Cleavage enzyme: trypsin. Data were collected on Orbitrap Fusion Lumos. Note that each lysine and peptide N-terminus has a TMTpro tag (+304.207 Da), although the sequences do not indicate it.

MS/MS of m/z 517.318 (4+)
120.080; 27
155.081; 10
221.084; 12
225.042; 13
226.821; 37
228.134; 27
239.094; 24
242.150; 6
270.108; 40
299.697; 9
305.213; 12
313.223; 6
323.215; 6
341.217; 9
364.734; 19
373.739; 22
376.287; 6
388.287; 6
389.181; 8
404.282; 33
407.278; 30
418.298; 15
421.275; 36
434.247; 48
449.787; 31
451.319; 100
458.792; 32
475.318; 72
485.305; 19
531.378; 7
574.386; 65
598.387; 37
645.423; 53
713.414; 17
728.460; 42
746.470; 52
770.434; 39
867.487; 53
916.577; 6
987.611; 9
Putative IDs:
- VAVATIGAVLPGDFK: 0.99
PTMs: only the fixed ones; Elemental formula: C84[13C]14H162N18[15N]4O25; Theoretical neutral mass: 2065.2433 Da
Identified fragments:
* 120.080 = immonium F
* 155.081 = int. PG
* 228.134 = int. GAV
* 242.150 = int. AVA
* 270.108 = int. PGD
* 299.697 = y2 2+
* 305.213 = tag ion
* 341.217 = int. IGAV
* 376.287 = a1
* 404.282 = b1
* 434.247 = y5 2+
* 451.319 = y1
* 475.318 = b2
* 574.386 = b3
* 598.387 = y2
* 645.423 = b4
* 713.414 = y3
* 728.460 = b5-H2O
* 746.470 = b5
* 770.434 = y4
* 867.487 = y5
* 916.577 = b7
* 987.611 = b8